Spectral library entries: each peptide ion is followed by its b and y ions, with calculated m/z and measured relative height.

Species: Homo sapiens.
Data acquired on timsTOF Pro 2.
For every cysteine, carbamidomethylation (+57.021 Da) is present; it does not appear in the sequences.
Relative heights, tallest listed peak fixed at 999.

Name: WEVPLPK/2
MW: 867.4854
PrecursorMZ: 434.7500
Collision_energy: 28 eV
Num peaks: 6
244.166 638 y2
316.129 923 b2
415.198 764 b3
454.302 999 y4
553.371 512 y5
682.413 831 y6

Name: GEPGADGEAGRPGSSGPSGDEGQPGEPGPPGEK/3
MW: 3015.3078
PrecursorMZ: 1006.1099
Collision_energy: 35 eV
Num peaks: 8
681.357 441 y7
964.473 434 y10
1010.448 589 y22^2
1075.454 999 b24^2
1149.553 589 y12
1168.487 619 b26^2
1303.073 294 y28^2
1415.629 619 y31^2

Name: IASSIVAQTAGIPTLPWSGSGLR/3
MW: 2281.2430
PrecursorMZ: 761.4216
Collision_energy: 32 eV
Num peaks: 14
430.225 999 y8^2
486.767 558 y9^2
489.278 480 y5
571.345 435 b6
585.817 524 y11^2
642.382 380 b7
762.389 480 y7
859.442 698 y8
871.488 435 b9
942.525 720 b10
999.547 419 b11
1073.574 592 y10
1112.631 486 b12
1170.627 212 y11

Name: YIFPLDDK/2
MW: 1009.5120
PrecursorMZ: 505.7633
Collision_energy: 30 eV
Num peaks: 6
377.167 328 y3
490.251 601 y4
587.304 716 y5
734.372 999 y6
749.387 437 b6
864.414 487 b7